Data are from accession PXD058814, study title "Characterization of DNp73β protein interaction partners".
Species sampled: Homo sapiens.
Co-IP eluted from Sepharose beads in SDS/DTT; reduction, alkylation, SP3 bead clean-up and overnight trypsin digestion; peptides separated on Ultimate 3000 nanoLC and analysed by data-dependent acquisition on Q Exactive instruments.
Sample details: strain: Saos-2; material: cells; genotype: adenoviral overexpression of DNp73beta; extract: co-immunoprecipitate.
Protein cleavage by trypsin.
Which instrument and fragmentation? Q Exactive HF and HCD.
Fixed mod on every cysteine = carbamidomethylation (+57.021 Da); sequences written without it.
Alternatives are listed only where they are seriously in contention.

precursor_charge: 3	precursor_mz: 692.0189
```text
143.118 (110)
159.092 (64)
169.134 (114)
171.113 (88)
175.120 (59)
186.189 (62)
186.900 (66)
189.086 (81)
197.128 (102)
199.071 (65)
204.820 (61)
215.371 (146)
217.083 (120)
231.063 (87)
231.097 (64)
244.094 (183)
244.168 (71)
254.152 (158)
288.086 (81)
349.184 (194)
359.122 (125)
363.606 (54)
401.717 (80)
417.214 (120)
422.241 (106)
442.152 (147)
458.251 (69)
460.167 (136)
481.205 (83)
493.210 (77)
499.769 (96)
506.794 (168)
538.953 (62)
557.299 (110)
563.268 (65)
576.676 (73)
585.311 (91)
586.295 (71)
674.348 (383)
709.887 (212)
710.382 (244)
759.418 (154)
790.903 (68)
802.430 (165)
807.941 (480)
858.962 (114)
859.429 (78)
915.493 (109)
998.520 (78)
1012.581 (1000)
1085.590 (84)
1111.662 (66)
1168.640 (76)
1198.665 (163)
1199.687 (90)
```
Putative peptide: AGDDTPVGYSVPIKPLDSSR, high
PTMs: none
Calculated mass: 2073.0378 Da
Precursor mass error: -1.4 ppm
Backbone bonds with an ion: 12 of 19
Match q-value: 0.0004
Order taken from the database: A1-D3, G8-Y9, P12-I13, P15-D17
Labelled peaks: 169.134: int. PV-CO; 175.120: y1; 189.086: int. DT-CO; 197.128: int. PV; 199.071: int. DT-H2O; 217.083: int. DT; 231.063: int. DD; 244.094: b3; 254.152: int. PVG; 349.184: y3; 359.122: b4; 401.717: y7^2+; 417.214: int. PVGY; 442.152: b5-H2O; 460.167: b5; 506.794: y9^2+; 674.348: y6; 709.887: y13^2+; 710.382: y13^2+ isotope; 759.418: y14^2+; 802.430: y7; 807.941: y15^2+; 1012.581: y9; 1111.662: y10; 1198.665: y11